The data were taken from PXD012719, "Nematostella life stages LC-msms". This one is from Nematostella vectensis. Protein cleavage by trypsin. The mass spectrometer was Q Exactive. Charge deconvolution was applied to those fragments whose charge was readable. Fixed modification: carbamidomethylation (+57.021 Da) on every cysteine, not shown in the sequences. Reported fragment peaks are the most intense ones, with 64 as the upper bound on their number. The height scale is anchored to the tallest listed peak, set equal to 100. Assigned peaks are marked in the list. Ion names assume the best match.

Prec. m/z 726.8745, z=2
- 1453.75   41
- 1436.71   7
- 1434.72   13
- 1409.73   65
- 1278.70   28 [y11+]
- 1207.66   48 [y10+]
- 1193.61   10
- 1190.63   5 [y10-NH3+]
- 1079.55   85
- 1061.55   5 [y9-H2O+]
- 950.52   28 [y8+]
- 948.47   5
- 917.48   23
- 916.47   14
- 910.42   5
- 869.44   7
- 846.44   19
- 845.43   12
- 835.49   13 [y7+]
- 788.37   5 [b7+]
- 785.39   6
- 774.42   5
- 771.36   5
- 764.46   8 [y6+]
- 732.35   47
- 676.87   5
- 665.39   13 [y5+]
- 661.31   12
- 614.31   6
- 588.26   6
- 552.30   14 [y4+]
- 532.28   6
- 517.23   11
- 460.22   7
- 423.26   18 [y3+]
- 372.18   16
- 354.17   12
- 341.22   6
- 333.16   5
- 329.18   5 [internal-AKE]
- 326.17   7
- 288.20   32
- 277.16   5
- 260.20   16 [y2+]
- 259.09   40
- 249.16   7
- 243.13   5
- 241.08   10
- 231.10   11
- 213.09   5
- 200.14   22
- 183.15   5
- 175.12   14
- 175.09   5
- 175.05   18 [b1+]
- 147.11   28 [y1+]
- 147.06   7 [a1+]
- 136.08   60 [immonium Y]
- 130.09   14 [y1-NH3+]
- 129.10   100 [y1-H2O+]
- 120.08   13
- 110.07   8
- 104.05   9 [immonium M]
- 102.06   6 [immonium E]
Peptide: (carb)-MAKEDAVIEYLK - probable
PTMs: carbamylation on the N-terminus | Molecular formula: C64H105N15O21S | Theoretical neutral mass: 1451.7330 Da | Mass error: +1.0 ppm | Share of listed intensity explained: 41% | Cleavages seen: 10 of 11 | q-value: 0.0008 | Protein: FERM domain-containing protein (NEMVEDRAFT_v1g247943, A7SXF9) | Protein's organism: Nematostella vectensis